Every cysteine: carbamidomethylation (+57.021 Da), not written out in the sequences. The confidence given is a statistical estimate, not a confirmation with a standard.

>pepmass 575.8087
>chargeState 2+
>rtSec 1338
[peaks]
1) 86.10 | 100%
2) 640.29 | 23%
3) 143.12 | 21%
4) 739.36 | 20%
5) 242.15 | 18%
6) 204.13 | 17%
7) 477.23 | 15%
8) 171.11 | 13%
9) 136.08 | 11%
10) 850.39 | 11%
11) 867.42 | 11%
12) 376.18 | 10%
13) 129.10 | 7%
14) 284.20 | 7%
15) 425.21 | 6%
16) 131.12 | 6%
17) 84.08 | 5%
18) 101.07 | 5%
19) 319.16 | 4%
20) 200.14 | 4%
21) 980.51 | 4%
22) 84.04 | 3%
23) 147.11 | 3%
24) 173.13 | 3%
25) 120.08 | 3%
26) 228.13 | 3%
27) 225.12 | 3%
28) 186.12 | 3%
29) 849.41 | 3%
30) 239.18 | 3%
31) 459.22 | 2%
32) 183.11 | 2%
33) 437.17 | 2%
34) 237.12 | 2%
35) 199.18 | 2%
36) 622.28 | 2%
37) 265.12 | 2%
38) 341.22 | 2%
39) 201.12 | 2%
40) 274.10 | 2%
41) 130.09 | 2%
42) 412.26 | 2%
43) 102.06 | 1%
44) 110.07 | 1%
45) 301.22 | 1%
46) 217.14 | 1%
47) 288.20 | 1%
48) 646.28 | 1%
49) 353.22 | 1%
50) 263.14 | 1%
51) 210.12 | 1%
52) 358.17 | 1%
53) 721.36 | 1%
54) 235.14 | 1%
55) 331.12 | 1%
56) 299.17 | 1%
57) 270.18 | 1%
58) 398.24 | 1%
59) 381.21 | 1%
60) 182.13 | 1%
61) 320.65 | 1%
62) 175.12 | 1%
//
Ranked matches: {"GLIQVYTGDGK": "99%"}
Modified residues: none | Intensity explained: 90% | Backbone bonds with an ion: 9 of 10 | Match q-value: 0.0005 | Protein: ATP:corrinoid adenosyltransferase BtuR/CobO/CobP (Cthe_0965, A3DE20) | Organism: Acetivibrio thermocellus
Identified fragments: 84.04 is imm. Q-NH3, 84.08 is imm. K-NH3, 86.10 is imm. L/I, 101.07 is imm. Q, 129.10 is y1-H2O, 130.09 is y1-NH3, 136.08 is imm. Y, 143.12 is a2, 147.11 is y1, 171.11 is b2, 186.12 is y2-H2O, 200.14 is internal-QV-CO, 204.13 is y2, 228.13 is internal-QV, 235.14 is internal-VY-CO, 237.12 is internal-YT-CO, 242.15 is internal-IQ, 263.14 is internal-VY, 265.12 is internal-YT, 274.10 is internal-TGD, 284.20 is b3, 319.16 is y3, 320.65 is y6++, 331.12 is internal-TGDG, 341.22 is internal-IQV, 358.17 is y4-H2O, 376.18 is y4, 412.26 is b4, 425.21 is y8-H2O++, 437.17 is internal-YTGD, 459.22 is y5-H2O, 477.23 is y5, 622.28 is y6-H2O, 640.29 is y6, 721.36 is y7-H2O, 739.36 is y7, 849.41 is y8-H2O, 850.39 is y8-NH3, 867.42 is y8, 980.51 is y9

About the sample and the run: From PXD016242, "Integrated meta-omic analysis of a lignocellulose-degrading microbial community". The sample: organism: SEM1b microbial consortium (Ruminiclostridium thermocellum, Coprothermobacter proteolyticus, Methanothermobacter thermautotrophicus and others); material: cells from culture; medium: spruce cellulose medium; time: 13 h. The proteins had been digested by trypsin. Fragmentation by HCD; spectra measured on Q Exactive.